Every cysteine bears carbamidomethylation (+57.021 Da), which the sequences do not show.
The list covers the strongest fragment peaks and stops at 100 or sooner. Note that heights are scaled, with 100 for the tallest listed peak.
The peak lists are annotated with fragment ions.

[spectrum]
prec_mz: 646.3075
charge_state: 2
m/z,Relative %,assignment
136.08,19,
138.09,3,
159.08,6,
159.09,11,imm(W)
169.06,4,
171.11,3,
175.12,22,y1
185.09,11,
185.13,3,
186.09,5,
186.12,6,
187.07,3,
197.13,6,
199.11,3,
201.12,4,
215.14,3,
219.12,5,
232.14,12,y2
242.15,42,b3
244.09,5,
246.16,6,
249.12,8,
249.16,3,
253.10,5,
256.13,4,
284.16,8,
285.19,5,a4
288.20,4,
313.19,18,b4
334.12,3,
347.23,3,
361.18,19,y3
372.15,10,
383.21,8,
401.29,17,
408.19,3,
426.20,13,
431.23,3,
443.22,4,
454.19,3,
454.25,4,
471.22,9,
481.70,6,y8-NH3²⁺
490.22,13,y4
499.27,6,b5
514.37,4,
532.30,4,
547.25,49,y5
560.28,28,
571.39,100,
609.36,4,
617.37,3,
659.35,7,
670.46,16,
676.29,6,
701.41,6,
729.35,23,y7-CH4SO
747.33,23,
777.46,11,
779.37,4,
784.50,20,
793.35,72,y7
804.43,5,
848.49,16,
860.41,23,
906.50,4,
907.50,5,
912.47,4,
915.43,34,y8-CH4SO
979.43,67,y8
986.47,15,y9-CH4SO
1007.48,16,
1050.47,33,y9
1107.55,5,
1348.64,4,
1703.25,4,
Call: GALAWM[+15.9949]VGEEGR
Confidence: very high
Other candidates: none
Modified residues: oxidation on M6
Calculated monoisotopic mass: 1290.6027 Da
Mass error: -1.7 ppm
Matched intensity: 46%
Bond coverage: 8 of 11
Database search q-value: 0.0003
Residues the ladder does not order: G1-L3, M6-V7

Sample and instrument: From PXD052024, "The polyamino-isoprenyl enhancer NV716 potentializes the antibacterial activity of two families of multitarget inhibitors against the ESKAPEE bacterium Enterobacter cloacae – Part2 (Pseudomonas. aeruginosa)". The sample was obtained from Pseudomonas aeruginosa BWHPSA046. Sample details: strain: PAO1; material: total cell lysate; extract: streptavidin enrichment of desthiobiotin-clicked proteins. Enzyme used for proteolysis: trypsin. Acquired on Q Exactive Plus. The software merged each recognised isotope cluster into one peak at charge 1.